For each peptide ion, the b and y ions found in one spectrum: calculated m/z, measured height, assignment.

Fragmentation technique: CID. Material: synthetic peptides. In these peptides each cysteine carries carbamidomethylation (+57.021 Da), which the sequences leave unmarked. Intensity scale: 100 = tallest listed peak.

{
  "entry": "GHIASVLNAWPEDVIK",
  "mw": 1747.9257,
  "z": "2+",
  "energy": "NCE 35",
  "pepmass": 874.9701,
  "Mz": [1602.828, 1554.853, 1489.743, 1441.769, 1390.675, 1370.731, 1283.699, 1275.648, 1184.631, 1146.605, 1071.547, 1049.553, 957.504, 886.467, 863.473, 846.459, 801.917, 792.436, 777.930, 745.375, 700.388, 695.841, 678.393, 603.335, 565.309, 474.292, 466.241, 379.209, 359.265, 308.172],
  "intensity": [6, 10, 5, 21, 5, 18, 11, 4, 49, 3, 43, 80, 20, 43, 39, 13, 5, 15, 3, 4, 100, 1, 26, 3, 18, 5, 5, 6, 2, 8],
  "assignment": ["b15", "y14", "b14", "y13", "b13", "y12", "y11", "b12", "y10", "b11", "y9", "b10", "y8", "y7", "b9", "y15²⁺", "b15²⁺", "b8", "y14²⁺", "b14²⁺", "y6", "b13²⁺", "b7", "y5", "b6", "y4", "b5", "b4", "y3", "b3"]
}

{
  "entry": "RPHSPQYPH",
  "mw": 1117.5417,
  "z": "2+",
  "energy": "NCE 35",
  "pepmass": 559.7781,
  "Mz": [963.480, 962.448, 866.427, 865.395, 728.336, 703.363, 641.304, 575.305, 544.251, 482.243, 481.728, 478.252, 433.717, 416.193, 391.220, 352.185, 254.161, 253.130],
  "intensity": [6, 3, 100, 21, 6, 24, 28, 1, 6, 8, 22, 35, 22, 8, 2, 5, 21, 30],
  "assignment": ["b8", "y8", "b7", "y7", "y6", "b6", "y5", "b5", "y4", "b8²⁺", "y8²⁺", "b4", "b7²⁺", "y3", "b3", "b6²⁺", "b2", "y2"]
}

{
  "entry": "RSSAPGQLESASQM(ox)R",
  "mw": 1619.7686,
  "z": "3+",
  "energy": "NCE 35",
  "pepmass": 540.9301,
  "Mz": [1013.501, 937.441, 926.469, 824.357, 797.426, 732.841, 723.836, 695.314, 684.342, 650.318, 645.809, 610.290, 608.282, 586.289, 556.284, 542.773, 537.245, 533.253, 507.254, 499.262, 469.224, 463.738, 450.213, 412.682, 402.210, 399.217, 348.161, 342.675, 322.154, 304.645, 278.646, 269.126, 244.140, 175.119],
  "intensity": [1, 5, 10, 30, 20, 2, 22, 65, 53, 34, 1, 7, 33, 35, 4, 3, 2, 3, 56, 15, 17, 100, 34, 14, 30, 60, 14, 16, 25, 4, 2, 1, 2, 4],
  "assignment": ["b10", "y8", "b9", "y7", "b8", "y14²⁺", "b14²⁺", "y6", "b7", "b13²⁺", "y12²⁺", "y11²⁺", "y5", "b12²⁺", "b6", "b11²⁺", "y4", "y9²⁺", "b10²⁺", "b5", "y8²⁺", "b9²⁺", "y3", "y7²⁺", "b4", "b8²⁺", "y6²⁺", "b7²⁺", "y2", "y5²⁺", "b6²⁺", "y4²⁺", "b2", "y1"]
}

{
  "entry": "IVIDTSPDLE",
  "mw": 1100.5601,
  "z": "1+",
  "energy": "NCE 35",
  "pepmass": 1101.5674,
  "Mz": [988.483, 954.514, 889.415, 841.430, 776.331, 726.403, 661.304, 629.350, 560.256, 542.318, 473.224, 441.271, 376.171, 326.244],
  "intensity": [2, 100, 46, 35, 21, 9, 14, 54, 25, 9, 69, 6, 2, 4],
  "assignment": ["y9", "b9", "y8", "b8", "y7", "b7", "y6", "b6", "y5", "b5", "y4", "b4", "y3", "b3"]
}

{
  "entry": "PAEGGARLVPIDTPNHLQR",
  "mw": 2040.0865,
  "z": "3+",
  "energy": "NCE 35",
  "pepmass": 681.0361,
  "Mz": [1277.685, 1190.628, 1176.637, 1093.575, 1061.610, 980.491, 972.524, 948.526, 937.006, 933.995, 872.484, 869.965, 865.464, 851.473, 843.974, 813.423, 779.944, 764.416, 752.405, 744.894, 667.363, 645.352, 639.321, 595.817, 588.822, 553.320, 547.291, 531.309, 490.749, 483.220, 474.767, 433.236, 426.240, 416.262, 412.183, 382.712, 376.706, 355.161, 334.185, 320.164, 303.178, 298.140, 277.164],
  "intensity": [11, 26, 69, 5, 9, 33, 42, 1, 84, 20, 47, 12, 35, 84, 10, 9, 3, 62, 10, 1, 18, 6, 19, 45, 27, 22, 1, 8, 9, 3, 42, 100, 29, 18, 12, 36, 18, 3, 12, 6, 9, 5, 6],
  "assignment": ["b13", "y10", "b12", "y9", "b11", "y8", "y18²⁺", "b10", "y17²⁺", "b18²⁺", "y16²⁺", "b17²⁺", "y7", "b9", "y15²⁺", "b16²⁺", "y13²⁺", "y6", "b8", "b15²⁺", "y5", "y11²⁺", "b7", "y10²⁺", "b12²⁺", "y4", "y9²⁺", "b11²⁺", "y8²⁺", "b6", "b10²⁺", "y7²⁺", "b9²⁺", "y3", "b5", "y6²⁺", "b8²⁺", "b4", "y5²⁺", "b7²⁺", "y2", "b3", "y4²⁺"]
}

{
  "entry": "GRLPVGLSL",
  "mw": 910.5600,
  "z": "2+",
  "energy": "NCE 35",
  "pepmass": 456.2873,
  "Mz": [780.473, 698.445, 693.441, 585.361, 580.357, 523.335, 424.267, 390.740, 389.239, 347.224, 332.218, 327.214, 219.134, 214.130, 132.102],
  "intensity": [16, 3, 100, 5, 5, 12, 6, 74, 7, 9, 3, 5, 65, 2, 3],
  "assignment": ["b8", "y7", "b7", "y6", "b6", "b5", "b4", "b8²⁺", "y4", "b7²⁺", "y3", "b3", "y2", "b2", "y1"]
}

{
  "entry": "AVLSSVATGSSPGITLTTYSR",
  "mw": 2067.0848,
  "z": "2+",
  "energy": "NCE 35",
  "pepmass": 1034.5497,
  "Mz": [1610.838, 1542.837, 1511.770, 1441.790, 1440.733, 1339.685, 1328.706, 1282.664, 1227.658, 1195.632, 1108.600, 960.500, 954.525, 949.497, 892.955, 873.468, 841.441, 786.436, 740.394, 729.414, 628.366, 627.310, 557.329, 526.262, 425.214],
  "intensity": [2, 2, 8, 8, 8, 14, 2, 7, 11, 11, 100, 7, 2, 3, 2, 3, 28, 6, 6, 3, 4, 9, 2, 4, 2],
  "assignment": ["y16", "b17", "y15", "b16", "y14", "y13", "b15", "y12", "b14", "y11", "y10", "b11", "y8", "y19²⁺", "y18²⁺", "b10", "y7", "b9", "y6", "b8", "b7", "y5", "b6", "y4", "y3"]
}